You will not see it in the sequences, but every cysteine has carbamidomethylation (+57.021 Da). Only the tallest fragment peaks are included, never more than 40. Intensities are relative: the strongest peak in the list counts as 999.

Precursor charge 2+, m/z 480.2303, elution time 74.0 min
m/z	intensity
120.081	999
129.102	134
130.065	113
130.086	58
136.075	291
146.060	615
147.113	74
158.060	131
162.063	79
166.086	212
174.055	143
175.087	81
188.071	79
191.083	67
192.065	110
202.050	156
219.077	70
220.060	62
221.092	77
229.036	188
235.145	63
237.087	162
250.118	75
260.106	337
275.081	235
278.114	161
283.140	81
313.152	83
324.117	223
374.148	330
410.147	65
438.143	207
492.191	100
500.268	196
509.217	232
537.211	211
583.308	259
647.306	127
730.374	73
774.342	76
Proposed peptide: KEELM[Oxidation]FF
Confidence: low, 50%
Other candidates: none close
Precursor neutral mass: 958.446 Da
Peak identities: Imm-F = 120.081, y1+ = 166.086, y2+ = 313.152, b4+ = 500.268, b5-CH4SO+ = 583.308, b5+ = 647.306, b6-CH4SO+ = 730.374

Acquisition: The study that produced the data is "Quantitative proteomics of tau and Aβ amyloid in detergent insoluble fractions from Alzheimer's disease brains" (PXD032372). Taxonomy: Homo sapiens. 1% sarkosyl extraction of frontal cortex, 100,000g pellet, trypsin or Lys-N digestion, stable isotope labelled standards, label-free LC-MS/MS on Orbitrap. Experimental condition: material: frontal cortex; clinical group: Alzheimer's disease. The proteins were cleaved with trypsin. MS2 spectra: HCD, acquired on Orbitrap Eclipse.